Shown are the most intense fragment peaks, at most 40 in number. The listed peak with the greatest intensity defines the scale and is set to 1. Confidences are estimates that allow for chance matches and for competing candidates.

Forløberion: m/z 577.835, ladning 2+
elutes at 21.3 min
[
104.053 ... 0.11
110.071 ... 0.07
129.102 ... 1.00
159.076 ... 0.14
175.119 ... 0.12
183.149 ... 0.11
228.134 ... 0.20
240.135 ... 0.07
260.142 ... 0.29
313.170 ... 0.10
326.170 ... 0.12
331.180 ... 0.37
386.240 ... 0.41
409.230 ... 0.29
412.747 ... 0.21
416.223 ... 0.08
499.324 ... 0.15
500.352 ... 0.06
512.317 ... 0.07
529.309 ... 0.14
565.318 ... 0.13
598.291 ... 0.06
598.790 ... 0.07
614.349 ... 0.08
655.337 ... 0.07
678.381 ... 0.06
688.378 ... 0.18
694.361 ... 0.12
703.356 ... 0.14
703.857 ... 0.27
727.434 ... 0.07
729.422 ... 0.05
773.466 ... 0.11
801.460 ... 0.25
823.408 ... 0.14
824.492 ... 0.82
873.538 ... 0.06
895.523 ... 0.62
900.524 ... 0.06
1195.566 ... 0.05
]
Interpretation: MKAPLDLPAAK, secure
Elemental formula: C52H91N13O14S | Explained intensity: 60% | Bonds covered: 7 of 10 | Protein: Glycine dehydrogenase (decarboxylating) (gcvP, B2UNH4) | Organism: Akkermansia muciniphila | Measured neutral mass: 1153.655 Da | Residues whose order the peaks leave open: P8-K11
Peak annotations:
[
104.053 ... 0.11 (immonium M)
110.071 ... 0.07 (?)
129.102 ... 1.00 (y1-H2O)
159.076 ... 0.14 (?)
175.119 ... 0.12 (?)
183.149 ... 0.11 (?)
228.134 ... 0.20 (?)
240.135 ... 0.07 (int. PAA)
260.142 ... 0.29 (b2)
313.170 ... 0.10 (b3-H2O)
326.170 ... 0.12 (int. PLD)
331.180 ... 0.37 (b3)
386.240 ... 0.41 (y4)
409.230 ... 0.29 (?)
412.747 ... 0.21 (y8^2)
416.223 ... 0.08 (?)
499.324 ... 0.15 (y5)
500.352 ... 0.06 (?)
512.317 ... 0.07 (y10^2)
529.309 ... 0.14 (?)
565.318 ... 0.13 (?)
598.291 ... 0.06 (?)
598.790 ... 0.07 (?)
614.349 ... 0.08 (y6)
655.337 ... 0.07 (?)
678.381 ... 0.06 (?)
688.378 ... 0.18 (?)
694.361 ... 0.12 (?)
703.356 ... 0.14 (?)
703.857 ... 0.27 (?)
727.434 ... 0.07 (y7)
729.422 ... 0.05 (?)
773.466 ... 0.11 (?)
801.460 ... 0.25 (?)
823.408 ... 0.14 (?)
824.492 ... 0.82 (y8)
873.538 ... 0.06 (?)
895.523 ... 0.62 (y9)
900.524 ... 0.06 (?)
1195.566 ... 0.05 (?)
]

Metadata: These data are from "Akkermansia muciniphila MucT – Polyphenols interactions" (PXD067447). Sample: Akkermansia muciniphila ATCC BAA-835. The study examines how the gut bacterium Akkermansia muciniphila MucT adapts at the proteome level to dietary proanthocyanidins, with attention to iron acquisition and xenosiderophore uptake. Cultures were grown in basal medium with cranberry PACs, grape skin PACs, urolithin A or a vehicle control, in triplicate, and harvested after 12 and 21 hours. Conditions of this sample: strain: MucT (ATCC BAA-835); material: cells; medium: basal medium; treatment: vehicle control; time: 21 h. Digestion of the proteins employed trypsin. The mass spectrometer used was Orbitrap Exploris 480, with HCD as the fragmentation method.